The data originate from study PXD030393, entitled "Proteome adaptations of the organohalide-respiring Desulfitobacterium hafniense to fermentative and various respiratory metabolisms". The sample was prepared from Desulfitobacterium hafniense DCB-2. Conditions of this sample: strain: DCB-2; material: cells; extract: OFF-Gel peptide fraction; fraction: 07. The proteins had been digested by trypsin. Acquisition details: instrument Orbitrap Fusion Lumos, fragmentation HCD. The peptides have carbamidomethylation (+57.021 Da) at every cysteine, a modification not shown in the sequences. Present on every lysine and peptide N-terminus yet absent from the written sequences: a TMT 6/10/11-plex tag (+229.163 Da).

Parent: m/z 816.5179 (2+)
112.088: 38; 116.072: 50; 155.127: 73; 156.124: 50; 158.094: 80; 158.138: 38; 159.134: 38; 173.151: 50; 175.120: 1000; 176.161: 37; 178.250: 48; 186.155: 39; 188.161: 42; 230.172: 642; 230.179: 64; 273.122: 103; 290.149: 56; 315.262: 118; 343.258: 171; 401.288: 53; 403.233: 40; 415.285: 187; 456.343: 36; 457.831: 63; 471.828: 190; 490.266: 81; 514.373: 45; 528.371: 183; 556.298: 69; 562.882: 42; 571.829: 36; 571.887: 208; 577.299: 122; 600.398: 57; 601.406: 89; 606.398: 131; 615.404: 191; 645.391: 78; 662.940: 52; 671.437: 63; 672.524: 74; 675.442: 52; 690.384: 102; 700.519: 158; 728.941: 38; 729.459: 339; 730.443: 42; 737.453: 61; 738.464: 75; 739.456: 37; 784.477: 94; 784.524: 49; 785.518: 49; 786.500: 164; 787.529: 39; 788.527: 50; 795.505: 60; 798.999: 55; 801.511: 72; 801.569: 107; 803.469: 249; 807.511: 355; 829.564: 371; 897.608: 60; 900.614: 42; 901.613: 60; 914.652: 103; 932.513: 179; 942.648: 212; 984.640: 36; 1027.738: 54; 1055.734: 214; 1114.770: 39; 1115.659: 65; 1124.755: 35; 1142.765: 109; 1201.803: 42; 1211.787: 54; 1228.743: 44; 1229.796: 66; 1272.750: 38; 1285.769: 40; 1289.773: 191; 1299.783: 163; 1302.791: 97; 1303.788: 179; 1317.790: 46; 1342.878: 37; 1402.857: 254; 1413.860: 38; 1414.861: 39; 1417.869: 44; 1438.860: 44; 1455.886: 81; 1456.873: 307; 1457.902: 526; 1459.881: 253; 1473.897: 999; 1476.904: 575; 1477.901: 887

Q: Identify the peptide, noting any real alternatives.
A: {"LKEILSSLDR": 0.99}

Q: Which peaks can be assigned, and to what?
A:
112.088 R-NH3 immonium
158.094 y1-NH3
175.120 y1
230.172 tag ion
273.122 y2-NH3
290.149 y2
315.262 a1
343.258 b1
403.233 y3
490.266 y4
528.371 b5++
562.882 b6-H2O++
571.887 b6++
577.299 y5
600.398 internal-KEI
606.398 b7-H2O++
615.404 b7++
645.391 y9++
662.940 b8-H2O++
672.524 a2
690.384 y6
700.519 b2
729.459 b9++
801.569 a3
803.469 y7
807.511 prec-H2O++
829.564 b3
914.652 a4
932.513 y8
942.648 b4
1027.738 a5
1055.734 b5
1114.770 a6
1124.755 b6-H2O
1142.765 b6
1201.803 a7
1211.787 b7-H2O
1229.796 b7
1272.750 y9-NH3
1289.773 y9
1342.878 b8
1457.902 b9

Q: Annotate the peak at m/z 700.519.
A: Ion: b2. m/z: 700.519. Corresponds to the first 2 residues (LK), charge 1+.

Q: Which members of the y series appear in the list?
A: y1, y2, y3, y4, y5, y6, y7, y8 and y9.